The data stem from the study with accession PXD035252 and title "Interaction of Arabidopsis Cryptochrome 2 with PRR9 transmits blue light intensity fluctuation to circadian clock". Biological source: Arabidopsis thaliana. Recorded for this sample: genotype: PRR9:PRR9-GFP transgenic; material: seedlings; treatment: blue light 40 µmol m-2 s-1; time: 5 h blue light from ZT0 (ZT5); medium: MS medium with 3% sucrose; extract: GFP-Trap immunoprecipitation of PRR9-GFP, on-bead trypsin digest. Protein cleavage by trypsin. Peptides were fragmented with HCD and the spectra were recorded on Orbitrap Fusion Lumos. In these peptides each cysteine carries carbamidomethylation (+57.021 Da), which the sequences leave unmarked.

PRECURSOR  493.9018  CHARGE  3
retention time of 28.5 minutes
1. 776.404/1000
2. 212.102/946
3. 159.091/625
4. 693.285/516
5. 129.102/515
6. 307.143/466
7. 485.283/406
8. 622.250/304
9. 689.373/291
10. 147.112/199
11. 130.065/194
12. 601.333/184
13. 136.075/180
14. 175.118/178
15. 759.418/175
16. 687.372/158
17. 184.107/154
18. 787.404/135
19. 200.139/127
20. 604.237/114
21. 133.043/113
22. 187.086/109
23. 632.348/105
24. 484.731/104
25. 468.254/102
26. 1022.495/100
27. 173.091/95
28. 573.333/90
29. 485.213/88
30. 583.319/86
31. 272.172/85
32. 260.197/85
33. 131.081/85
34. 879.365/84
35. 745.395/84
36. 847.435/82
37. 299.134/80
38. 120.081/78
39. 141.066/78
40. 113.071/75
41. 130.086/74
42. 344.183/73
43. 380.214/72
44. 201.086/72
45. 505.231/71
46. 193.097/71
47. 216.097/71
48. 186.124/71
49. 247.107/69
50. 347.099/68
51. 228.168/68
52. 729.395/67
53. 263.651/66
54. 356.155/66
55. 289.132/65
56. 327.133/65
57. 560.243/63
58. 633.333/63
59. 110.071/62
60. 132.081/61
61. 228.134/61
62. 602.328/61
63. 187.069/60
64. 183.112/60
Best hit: KVSQTGWAEGECK (confidence 0.99)
Modified residues: only the fixed ones
Molecular formula: C62H98N18O22S
Precursor mass error: +0.8 ppm
Cleavages seen: 7 of 12
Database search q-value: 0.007
Precursor neutral mass: 1478.684 Da
Interpreted peaks: 129.10 [y1-18], 130.09 [y1-17], 133.04 [C(cam) immonium], 147.11 [y1], 159.09 [W immonium], 228.17 [b2], 247.11 [y4^2], 263.65 [b5-18^2], 289.13 [y2-18], 307.14 [y2], 347.10 [internal-GEC], 573.33 [a6], 583.32 [b6-18], 601.33 [b6], 604.24 [y5-18], 622.25 [y5], 693.29 [y6], 759.42 [a7], 787.40 [b7], 879.37 [y7]